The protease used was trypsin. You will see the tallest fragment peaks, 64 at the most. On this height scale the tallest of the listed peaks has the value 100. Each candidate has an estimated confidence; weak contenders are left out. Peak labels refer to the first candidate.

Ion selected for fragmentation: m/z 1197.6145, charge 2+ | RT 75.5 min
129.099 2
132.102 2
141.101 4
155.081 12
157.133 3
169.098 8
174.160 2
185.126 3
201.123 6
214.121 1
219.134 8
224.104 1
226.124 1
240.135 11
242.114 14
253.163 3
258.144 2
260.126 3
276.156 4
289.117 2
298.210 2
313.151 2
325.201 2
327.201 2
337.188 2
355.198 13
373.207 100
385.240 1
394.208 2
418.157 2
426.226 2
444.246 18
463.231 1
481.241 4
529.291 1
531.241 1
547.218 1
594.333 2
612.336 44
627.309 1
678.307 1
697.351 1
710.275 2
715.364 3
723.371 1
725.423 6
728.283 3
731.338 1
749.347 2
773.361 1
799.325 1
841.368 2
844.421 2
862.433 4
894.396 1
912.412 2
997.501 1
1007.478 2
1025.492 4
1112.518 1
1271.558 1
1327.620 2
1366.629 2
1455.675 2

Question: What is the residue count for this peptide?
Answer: Length: 25 residues.

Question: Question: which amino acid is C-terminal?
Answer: Leucine or isoleucine (L/I)

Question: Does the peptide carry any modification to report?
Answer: No, nothing to report.

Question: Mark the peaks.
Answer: y(1) = 132.102, y(2) = 219.134, y(3) = 276.156, y(4) = 373.207, y(5) = 444.246, y(7) = 612.336, y(8) = 725.423, b(2) = 185.126, b(3) = 298.210, b(4) = 385.240, b(6) = 529.291, b(8) = 715.364, b(9) = 862.433, b(10) = 1025.492, b(11) = 1112.518, b(13) = 1327.620, b(15) = 1455.675, y(2)-18 = 201.123, y(3)-18 = 258.144, y(4)-18 = 355.198, y(7)-18 = 594.333, b(8)-18 = 697.351, b(9)-18 = 844.421, b(10)-18 = 1007.478, b(14)-18 = 1366.629, a(2) = 157.133, a(10) = 997.501, internal PA-28 = 141.101, internal PG = 155.081, internal PA = 169.098, internal PGS-18 = 224.104, internal PAA = 240.135, internal PGS = 242.114, internal APGS = 313.151, internal PAAP = 337.188, internal PAAPG = 394.208, internal PAAPGS = 481.241

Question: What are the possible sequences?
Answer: AIISGSADFYSNTGALTLPAAPGSL [0.99]